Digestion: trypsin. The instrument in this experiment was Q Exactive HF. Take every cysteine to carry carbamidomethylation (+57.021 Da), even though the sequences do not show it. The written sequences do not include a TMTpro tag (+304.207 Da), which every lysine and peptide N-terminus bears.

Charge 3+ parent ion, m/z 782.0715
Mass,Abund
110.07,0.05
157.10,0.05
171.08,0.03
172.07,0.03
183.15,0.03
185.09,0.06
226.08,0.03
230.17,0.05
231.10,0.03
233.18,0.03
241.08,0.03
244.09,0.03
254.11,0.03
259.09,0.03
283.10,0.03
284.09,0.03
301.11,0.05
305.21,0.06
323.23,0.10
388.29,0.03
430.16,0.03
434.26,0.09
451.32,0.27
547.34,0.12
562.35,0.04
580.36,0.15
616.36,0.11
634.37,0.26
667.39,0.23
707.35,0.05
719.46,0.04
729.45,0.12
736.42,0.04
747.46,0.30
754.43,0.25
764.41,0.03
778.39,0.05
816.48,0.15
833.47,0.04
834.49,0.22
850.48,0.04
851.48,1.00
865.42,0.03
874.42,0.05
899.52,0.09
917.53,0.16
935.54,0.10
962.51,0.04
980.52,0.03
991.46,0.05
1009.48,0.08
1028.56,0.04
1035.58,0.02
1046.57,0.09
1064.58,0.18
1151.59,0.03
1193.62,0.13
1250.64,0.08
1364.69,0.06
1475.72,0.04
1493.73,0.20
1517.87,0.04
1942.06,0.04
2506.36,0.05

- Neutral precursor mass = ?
  That works out to 2343.193 Da: (m/z − 1.00728) × 3.

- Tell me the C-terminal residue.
  Lysine, written K.

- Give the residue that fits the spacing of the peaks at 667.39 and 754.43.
  gap=87.04; residue=serine (S); residue mass=87.03

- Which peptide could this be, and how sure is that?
  ELSLSTEEGNEPSSEK
Confidence in the match: high, 99%
Other possibilities: none found

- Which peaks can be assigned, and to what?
  * 157.10 = PS-CO internal
* 172.07 = GN internal
* 185.09 = PS internal
* 226.08 = NE-H2O internal
* 231.10 = TE internal
* 241.08 = EE-H2O internal
* 244.09 = NE internal
* 259.09 = EE internal
* 283.10 = EGN-H2O internal
* 301.11 = EGN internal
* 305.21 = intact tag
* 430.16 = EEGN internal
* 434.26 = b1+
* 451.32 = y1+
* 547.34 = b2+
* 562.35 = y2-H2O+
* 580.36 = y2+
* 616.36 = b3-H2O+
* 634.37 = b3+
* 667.39 = y3+
* 719.46 = a4+
* 729.45 = b4-H2O+
* 736.42 = y4-H2O+
* 747.46 = b4+
* 754.43 = y4+
* 816.48 = b5-H2O+
* 833.47 = y5-H2O+
* 834.49 = b5+
* 851.48 = y5+
* 917.53 = b6-H2O+
* 935.54 = b6+
* 962.51 = y6-H2O+
* 980.52 = y6+
* 1046.57 = b7-H2O+
* 1064.58 = b7+
* 1151.59 = y8+
* 1193.62 = b8+
* 1250.64 = b9+
* 1364.69 = b10+
* 1475.72 = b11-H2O+
* 1493.73 = b11+

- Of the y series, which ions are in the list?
  y1, y2, y3, y4, y5, y6 and y8.

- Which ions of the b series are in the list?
  b1, b2, b3, b4, b5, b6, b7, b8, b9, b10 and b11.

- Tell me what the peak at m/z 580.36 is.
  That peak, m/z 580.36, is y2+: the last 2 residues (EK), charge 1+.

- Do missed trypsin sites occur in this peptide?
  Zero missed sites.